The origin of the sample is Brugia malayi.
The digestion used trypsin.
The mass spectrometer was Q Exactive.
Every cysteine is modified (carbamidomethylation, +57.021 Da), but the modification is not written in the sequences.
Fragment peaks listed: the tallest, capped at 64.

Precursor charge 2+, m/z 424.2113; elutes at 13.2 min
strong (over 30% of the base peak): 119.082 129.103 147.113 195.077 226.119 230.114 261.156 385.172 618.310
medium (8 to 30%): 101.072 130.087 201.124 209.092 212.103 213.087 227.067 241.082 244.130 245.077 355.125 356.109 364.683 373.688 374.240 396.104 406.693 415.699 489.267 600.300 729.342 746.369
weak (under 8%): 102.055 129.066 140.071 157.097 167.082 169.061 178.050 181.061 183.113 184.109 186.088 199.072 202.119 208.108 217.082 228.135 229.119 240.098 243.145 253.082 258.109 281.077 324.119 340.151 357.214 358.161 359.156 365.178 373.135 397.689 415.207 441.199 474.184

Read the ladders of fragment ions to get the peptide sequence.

For the precursor at m/z 424.2113 in charge state 2+, the neutral mass is 846.408 Da.

y ladder as read from the C-terminus, with water plus a proton (19.018) as the base:
y1 147.113: +128.095 = K
y2 261.156: +114.043 = N
y3 374.240: +113.084 = L/I
y4 489.267: +115.027 = D
y5 618.310: +129.043 = E
y6 746.369: +128.059 = Q
Gap from the last y ion to MH+: 101.05 = T

From the N-terminus, the b series, with one proton (1.007) as its origin:
b2 230.114: +229.107 = perhaps Q + T (order unknown)
b3 359.156: +129.042 = E
b4 474.184: +115.028 = D
Gap from the last b ion to MH+ - H2O: 355.22 = a gap, left open

The peptide comes out as TQEDLNK, calculated mass 846.408 Da. Caveat: nothing in these steps tells L from I.

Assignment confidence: secure
Assignments: 101.072 immonium Q, 102.055 immonium E, 129.103 y1-H2O, 130.087 y1-NH3, 147.113 y1, 201.124 DL-CO internal, 202.119 a2, 212.103 b2-H2O, 213.087 b2-NH3, 217.082 ED-CO internal, 227.067 ED-H2O internal, 228.135 LN internal, 229.119 DL internal, 230.114 b2, 240.098 QE-H2O internal, 243.145 y2-H2O, 244.130 y2-NH3, 245.077 ED internal, 258.109 QE internal, 261.156 y2, 340.151 EDL-H2O internal, 355.125 QED-H2O internal, 357.214 y3-NH3, 358.161 EDL internal, 359.156 b3, 364.683 y6-H2O++, 365.178 y6-NH3++, 373.135 QED internal, 373.688 y6++, 374.240 y3, 415.207 prec-H2O++, 415.699 prec-NH3++, 474.184 b4, 489.267 y4, 600.300 y5-H2O, 618.310 y5, 729.342 y6-NH3, 746.369 y6